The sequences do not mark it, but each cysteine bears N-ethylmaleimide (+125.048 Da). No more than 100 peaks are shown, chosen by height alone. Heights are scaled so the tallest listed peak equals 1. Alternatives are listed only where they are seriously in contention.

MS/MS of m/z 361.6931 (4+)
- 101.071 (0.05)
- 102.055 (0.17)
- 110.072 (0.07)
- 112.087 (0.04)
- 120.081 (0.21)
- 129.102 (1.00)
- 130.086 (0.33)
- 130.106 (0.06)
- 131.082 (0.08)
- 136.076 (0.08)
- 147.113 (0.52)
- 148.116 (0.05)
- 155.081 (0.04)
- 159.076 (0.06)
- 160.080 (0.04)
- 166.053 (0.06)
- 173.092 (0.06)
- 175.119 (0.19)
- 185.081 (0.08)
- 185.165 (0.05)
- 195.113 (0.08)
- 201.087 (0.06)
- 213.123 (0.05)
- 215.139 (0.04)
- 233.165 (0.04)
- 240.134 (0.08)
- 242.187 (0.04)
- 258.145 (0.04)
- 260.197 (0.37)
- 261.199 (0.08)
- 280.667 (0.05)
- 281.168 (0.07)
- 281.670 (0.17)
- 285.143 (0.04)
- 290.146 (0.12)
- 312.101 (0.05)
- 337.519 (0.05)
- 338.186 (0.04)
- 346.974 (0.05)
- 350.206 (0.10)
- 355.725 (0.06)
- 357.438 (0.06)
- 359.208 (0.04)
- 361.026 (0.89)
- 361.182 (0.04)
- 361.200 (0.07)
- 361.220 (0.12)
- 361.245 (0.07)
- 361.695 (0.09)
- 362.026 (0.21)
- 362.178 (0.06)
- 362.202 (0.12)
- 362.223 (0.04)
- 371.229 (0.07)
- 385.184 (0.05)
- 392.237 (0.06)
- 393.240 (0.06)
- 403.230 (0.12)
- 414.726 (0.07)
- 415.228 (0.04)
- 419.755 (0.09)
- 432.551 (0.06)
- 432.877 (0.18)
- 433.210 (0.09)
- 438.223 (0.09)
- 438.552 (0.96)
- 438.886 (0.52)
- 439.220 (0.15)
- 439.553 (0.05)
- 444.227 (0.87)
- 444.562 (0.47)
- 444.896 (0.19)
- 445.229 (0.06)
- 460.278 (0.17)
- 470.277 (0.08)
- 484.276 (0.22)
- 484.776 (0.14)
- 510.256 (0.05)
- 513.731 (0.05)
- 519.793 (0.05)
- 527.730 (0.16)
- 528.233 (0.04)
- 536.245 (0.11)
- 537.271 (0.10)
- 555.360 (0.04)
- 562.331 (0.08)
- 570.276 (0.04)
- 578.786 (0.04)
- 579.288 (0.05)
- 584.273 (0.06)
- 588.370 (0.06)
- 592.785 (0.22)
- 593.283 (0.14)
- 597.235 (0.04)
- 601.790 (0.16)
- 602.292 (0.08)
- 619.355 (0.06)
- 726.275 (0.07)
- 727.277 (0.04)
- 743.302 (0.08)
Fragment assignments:
- 101.071: imm(Q)
- 102.055: imm(E)
- 129.102: y1-18
- 130.086: y1-17
- 130.106: y1-18+i
- 147.113: y1
- 148.116: y1+i
- 242.187: b2
- 260.197: y2
- 261.199: y2+i
- 350.206: y6-18(2+)
- 357.438: p-17(4+)
- 359.208: y6(2+)
- 361.695: p(4+)
- 371.229: b3
- 414.726: y7-17(2+)
- 415.228: y7-17(2+)+i
- 444.227: y10(3+)
- 444.562: y10(3+)+i
- 444.896: y10(3+)+2i
- 445.229: y10(3+)+3i
- 460.278: y4
- 537.271: y8(2+)
- 584.273: b9-17(2+)
- 588.370: y5
- 592.785: b9(2+)
- 593.283: b9(2+)+i
- 601.790: y9(2+)
- 602.292: y9(2+)+i
Match: IKECQEKAEIK [high, 99%]
Mods: only the fixed ones | Formula: C62H106N16O21S | Error: -0.4 ppm | Bonds covered: 8 of 10 | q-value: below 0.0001 | Stretches of unproven order: C4-Q5, A8-E9

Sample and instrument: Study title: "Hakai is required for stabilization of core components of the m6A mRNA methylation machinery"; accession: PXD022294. Sample origin: Drosophila melanogaster. Recorded for this sample: strain: S2R+; material: cells; genotype: control knockdown (lacZ dsRNA). Digestion protease: trypsin. These are HCD spectra acquired on Q Exactive Plus.